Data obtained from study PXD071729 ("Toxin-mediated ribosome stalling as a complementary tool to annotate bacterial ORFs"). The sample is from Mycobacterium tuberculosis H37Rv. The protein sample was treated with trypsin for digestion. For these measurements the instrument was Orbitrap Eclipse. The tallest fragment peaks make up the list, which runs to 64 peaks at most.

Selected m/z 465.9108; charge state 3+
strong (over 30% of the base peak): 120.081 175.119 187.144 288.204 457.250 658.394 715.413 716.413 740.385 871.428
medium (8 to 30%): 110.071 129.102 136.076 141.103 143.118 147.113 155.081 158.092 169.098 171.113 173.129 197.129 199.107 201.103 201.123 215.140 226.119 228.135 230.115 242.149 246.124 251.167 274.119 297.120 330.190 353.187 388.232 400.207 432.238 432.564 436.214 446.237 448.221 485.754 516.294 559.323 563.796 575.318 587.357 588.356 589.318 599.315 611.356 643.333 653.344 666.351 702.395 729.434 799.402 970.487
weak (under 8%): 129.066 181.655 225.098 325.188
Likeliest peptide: TPAGVVMSHQNVR [very strong, 99%]
Molecular formula: C58H98N20O18S | Error: +1.2 ppm | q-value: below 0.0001 | Protein: Long-chain-fatty-acid--AMP ligase FadD28 (fadD28, P9WQ59) | Taxon: Mycobacterium tuberculosis | Order not fixed by the main ion series: T1-P2, G4-V5, N11-V12
Peaks accounted for: y1 = 175.119; y3 = 388.232; y4 = 516.294; y5 = 653.344; y6 = 740.385; y7 = 871.428; y7++ = 436.214; y8 = 970.487; y8++ = 485.754; y10++ = 563.796; y11++ = 599.315; b2 = 199.107; y1-NH3 = 158.092; a2 = 171.113; a3 = 242.149; int. PAG = 226.119; int. AGV = 228.135; int. PAGV = 325.188; immonium H = 110.071